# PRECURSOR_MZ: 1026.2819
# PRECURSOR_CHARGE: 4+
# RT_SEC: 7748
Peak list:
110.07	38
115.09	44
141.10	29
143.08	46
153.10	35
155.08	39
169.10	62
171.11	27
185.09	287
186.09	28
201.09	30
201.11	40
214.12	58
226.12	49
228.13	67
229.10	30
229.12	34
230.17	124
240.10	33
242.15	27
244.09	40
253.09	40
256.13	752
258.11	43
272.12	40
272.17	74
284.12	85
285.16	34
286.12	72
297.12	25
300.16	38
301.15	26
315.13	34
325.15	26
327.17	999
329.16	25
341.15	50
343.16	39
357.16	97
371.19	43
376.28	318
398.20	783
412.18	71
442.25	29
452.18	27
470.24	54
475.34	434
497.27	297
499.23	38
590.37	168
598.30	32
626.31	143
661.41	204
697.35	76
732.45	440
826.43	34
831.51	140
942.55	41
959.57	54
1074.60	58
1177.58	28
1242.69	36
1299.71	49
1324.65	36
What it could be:
- [Acetyl]-AAAAAVEAAAPMGALWGLVHDFVVGQQEGPADQVAADVK[TMT6plex] (prob. 90%)
Formula: C180[13C]4H286N47[15N]O56S | Monoisotopic mass: 4101.0833 Da | Mass error: +3.7 ppm | Intensity explained: 95% | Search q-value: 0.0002 | Protein match: MMS19 nucleotide excision repair protein homolog (MMS19, Q96T76) | Measured neutral mass: 4101.098 Da
Fragment assignments: {"imm(H)": 110.07, "int. AA-CO": 115.09, "int. AP-CO": 141.10, "int. AA": 143.08, "int. GP": 155.08, "int. AP": 169.10, "int. AV": 171.11, "b2": 185.09, "int. GQ": 186.09, "int. EA": 201.09, "int. PM-CO": 201.11, "int. AAA": 214.12, "int. GPA": 226.12, "a3": 228.13, "int. PM": 229.10, "int. VE": 229.12, "tag ion": 230.17, "int. QE-H2O": 240.10, "int. AAV": 242.15, "int. DQ": 244.09, "int. HD": 253.09, "b3": 256.13, "int. QE": 258.11, "int. EAA": 272.12, "int. EGP": 284.12, "int. VGQ": 285.16, "int. PMG": 286.12, "int. QEG-H2O": 297.12, "int. AVE": 300.16, "int. QEG": 315.13, "b4": 327.17, "int. GPAD": 341.15, "int. DQV": 343.16, "int. APMG": 357.16, "int. AAVE": 371.19, "y1": 376.28, "b5": 398.20, "int. QEGP": 412.18, "int. PMGAL": 470.24, "y2": 475.34, "b6": 497.27, "int. VHDF": 499.23, "y3": 590.37, "b7": 626.31, "y4": 661.41, "b8": 697.35, "y5": 732.45, "y6": 831.51, "y7-NH3": 942.55, "y7": 959.57, "y8": 1074.60, "y10": 1242.69, "y11": 1299.71}

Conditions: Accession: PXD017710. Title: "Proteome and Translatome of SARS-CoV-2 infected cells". Origin (species): Homo sapiens. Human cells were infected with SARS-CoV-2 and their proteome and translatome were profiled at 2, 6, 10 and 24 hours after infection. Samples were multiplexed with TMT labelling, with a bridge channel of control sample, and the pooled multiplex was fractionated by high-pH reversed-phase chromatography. Sample details: run type: fraction series; material: cells; fraction: 6. Proteolytic enzyme: trypsin. Note that the data were acquired on Q Exactive HF with HCD fragmentation.